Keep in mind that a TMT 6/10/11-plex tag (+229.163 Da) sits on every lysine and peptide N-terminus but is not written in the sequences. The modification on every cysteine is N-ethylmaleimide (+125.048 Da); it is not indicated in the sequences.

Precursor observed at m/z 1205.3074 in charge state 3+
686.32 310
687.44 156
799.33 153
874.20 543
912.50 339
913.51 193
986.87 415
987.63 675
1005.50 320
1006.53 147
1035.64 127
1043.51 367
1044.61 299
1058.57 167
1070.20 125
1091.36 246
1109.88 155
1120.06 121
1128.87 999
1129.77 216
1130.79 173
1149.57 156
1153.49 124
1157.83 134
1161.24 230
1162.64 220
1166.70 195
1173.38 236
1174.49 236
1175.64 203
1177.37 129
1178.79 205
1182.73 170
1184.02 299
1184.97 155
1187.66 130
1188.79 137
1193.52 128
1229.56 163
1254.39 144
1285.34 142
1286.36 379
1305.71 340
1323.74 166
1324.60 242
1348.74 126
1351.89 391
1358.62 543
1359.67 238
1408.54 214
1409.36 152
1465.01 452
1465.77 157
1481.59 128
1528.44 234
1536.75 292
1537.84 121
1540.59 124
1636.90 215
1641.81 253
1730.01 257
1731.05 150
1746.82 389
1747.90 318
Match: INNDLLMWEPADLLPTSSAAARPPGSSGFK (0.90)
Elemental formula: C156[13C]8H259N39[15N]2O48S
Calculated monoisotopic mass: 3612.9016 Da
Precursor error: -0.3 ppm
Explained intensity: 49%
Bond coverage: 10 of 29
Protein: Autophagy-related protein 2 homolog A (Atg2a, Q6P4T0)
Residues: 836-865
Species: Mus musculus
Assigned peaks: 686.32 = b4, 687.44 = b4 iso1, 799.33 = b5, 874.20 = y16++, 912.50 = b6, 913.51 = b6 iso1, 986.87 = y18++, 1005.50 = y8, 1006.53 = y8 iso1, 1035.64 = y19-H2O++, 1043.51 = b7, 1091.36 = y29+++, 1128.87 = y21++, 1182.73 = b20-H2O++, 1229.56 = b8, 1286.36 = y23++, 1351.89 = y24++, 1358.62 = b9, 1359.67 = b9 iso1, 1465.01 = y26++, 1641.81 = b12, 1746.82 = y16, 1747.90 = y16 iso1

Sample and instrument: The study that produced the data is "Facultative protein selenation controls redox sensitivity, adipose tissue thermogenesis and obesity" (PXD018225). The specimen is from Mus musculus. Proteolytic enzyme: trypsin. Instrument used: LTQ Orbitrap Velos. Fragmentation used: CID. Fragment masses are of low resolution, good to about 0.5 m/z.